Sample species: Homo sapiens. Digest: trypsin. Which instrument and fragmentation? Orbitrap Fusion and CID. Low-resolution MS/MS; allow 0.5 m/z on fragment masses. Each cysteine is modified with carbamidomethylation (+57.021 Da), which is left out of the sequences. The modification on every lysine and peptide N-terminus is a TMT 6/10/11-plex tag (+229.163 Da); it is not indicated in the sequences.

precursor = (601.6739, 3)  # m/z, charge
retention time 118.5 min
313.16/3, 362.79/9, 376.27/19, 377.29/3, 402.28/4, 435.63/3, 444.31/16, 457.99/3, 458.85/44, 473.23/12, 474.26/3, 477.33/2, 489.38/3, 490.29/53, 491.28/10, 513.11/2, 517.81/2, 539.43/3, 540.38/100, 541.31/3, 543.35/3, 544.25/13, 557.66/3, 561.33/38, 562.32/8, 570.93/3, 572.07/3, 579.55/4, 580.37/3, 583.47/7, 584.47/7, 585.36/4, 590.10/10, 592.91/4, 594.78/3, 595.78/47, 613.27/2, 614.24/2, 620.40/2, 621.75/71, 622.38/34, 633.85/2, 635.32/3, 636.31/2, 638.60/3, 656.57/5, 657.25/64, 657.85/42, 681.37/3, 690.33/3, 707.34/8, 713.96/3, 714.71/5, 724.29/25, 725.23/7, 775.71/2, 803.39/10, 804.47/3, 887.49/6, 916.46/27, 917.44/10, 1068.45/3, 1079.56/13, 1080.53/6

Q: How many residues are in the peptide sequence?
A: Its length is 10 residues.

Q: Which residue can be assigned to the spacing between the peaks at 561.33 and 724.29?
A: The residue matching the gap of 162.96 is tyrosine (Y), residue mass 163.06.

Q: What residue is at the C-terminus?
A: K, that is, lysine.

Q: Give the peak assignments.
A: 376.27 = y1; 803.39 = y4; 1079.56 = y6; 540.38 = y6²⁺; 621.75 = y7²⁺; 657.25 = y8²⁺; 713.96 = y9²⁺; 490.29 = b2; 561.33 = b3; 724.29 = b4; 362.79 = b4²⁺; 473.23 = b2-NH3; 543.35 = b3-H2O; 595.78 = parent-H2O³⁺; 474.26 = b2-NH3 13C; 491.28 = b2 13C; 562.32 = b3 13C; 725.23 = b4 13C; 804.47 = y4 13C; 1080.53 = y6 13C

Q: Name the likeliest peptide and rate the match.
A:
* FLAYM[Oxidation]EDRRK	high

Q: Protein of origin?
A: Chromodomain-helicase-DNA-binding protein 8 (CHD8, Q9HCK8), residues 2353 to 2362.

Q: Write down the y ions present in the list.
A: y1, y4, y6, y7, y8 and y9.

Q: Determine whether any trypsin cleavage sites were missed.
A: Missed cleavages: 2; C-terminal to R8 and R9.